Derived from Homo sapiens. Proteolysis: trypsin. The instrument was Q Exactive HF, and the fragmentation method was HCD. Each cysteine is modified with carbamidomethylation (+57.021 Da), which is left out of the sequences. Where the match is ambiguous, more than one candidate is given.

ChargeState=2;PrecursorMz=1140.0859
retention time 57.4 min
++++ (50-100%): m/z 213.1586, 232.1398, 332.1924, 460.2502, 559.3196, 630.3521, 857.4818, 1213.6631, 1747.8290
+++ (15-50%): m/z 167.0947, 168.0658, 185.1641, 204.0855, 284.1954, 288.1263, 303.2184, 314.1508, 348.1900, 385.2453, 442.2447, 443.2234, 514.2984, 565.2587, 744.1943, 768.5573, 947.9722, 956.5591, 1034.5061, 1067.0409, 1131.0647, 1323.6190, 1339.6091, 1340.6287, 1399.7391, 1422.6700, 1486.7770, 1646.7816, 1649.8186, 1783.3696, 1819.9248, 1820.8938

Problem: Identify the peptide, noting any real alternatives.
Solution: VIATFTCSGEKEVNLAVQNAK
Est. probability: 99%
Alternatives: nothing close

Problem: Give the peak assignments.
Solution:
- y3, 332.1924
- y4, 460.2502
- y5, 559.3196
- y6, 630.3521
- y8, 857.4818
- y9, 956.5591
- y13, 1399.7391
- y14, 1486.7770
- y17++, 947.9722
- b2, 213.1586
- b3, 284.1954
- b4, 385.2453
- b12, 1323.6190
- b13, 1422.6700
- b15, 1649.8186
- b17, 1819.9248
- b20++, 1067.0409
- y4-NH3, 443.2234
- b5-H2O, 514.2984
- a2, 185.1641
- prec-H2O++, 1131.0647

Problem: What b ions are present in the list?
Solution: b2, b3, b4, b12, b13, b15, b17 and b20.